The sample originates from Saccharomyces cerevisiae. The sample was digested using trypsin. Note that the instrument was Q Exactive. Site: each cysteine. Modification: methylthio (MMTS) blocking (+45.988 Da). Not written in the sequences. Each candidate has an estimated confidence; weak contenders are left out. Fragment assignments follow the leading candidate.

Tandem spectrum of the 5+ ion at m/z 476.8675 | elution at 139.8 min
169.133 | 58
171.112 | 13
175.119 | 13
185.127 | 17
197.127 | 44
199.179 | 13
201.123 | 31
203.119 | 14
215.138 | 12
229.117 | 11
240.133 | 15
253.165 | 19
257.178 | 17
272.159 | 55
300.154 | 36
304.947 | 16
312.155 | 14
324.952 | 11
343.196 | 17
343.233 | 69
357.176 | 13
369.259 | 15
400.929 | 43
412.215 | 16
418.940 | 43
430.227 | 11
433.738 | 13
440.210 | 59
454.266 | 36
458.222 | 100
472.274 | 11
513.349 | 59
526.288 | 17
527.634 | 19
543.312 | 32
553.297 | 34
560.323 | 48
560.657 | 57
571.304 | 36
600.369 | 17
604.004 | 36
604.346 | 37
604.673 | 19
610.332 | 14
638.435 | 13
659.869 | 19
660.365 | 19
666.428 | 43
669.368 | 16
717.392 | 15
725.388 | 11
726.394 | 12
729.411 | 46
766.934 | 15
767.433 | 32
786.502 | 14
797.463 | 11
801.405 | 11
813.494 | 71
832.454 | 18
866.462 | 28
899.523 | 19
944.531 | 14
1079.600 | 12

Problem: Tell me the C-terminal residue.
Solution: That is lysine (K).

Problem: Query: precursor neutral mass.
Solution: Take the m/z, subtract 1.00728, multiply what remains by 5, and you get 2379.301 Da.

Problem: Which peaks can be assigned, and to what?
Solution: {"y3 +PVK": 343.23, "y4 +E": 472.27, "y5 +K": 600.37, "y6 +E": 729.41, "y7 +H": 866.46, "y7^2": 433.74, "y14^3": 560.32, "y15^3 +M": 604.00, "b3 +TGL": 272.16, "b4 +A": 343.20, "b5 +D": 458.22, "b6 +L": 571.30, "y4-18": 454.27, "y12-17^2": 725.39, "b5-18": 440.21, "b6-18": 553.30, "a5": 430.23, "a6": 543.31, "internal LAD": 300.15, "internal GLAD": 357.18, "internal VLR": 369.26, "y14^3 isotope": 560.66}

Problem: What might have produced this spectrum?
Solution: TGLADLMVLRPSIFHEKEPVK (prob. 0.99)

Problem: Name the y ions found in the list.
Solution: y3, y4, y5, y6, y7, y14 and y15.

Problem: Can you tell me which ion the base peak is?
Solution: m/z 458.222 is identified as b5, representing the first 5 residues (TGLAD), charge 1+.

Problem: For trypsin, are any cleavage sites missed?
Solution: 1 found, after K17.

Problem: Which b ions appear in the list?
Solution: b3, b4, b5 and b6.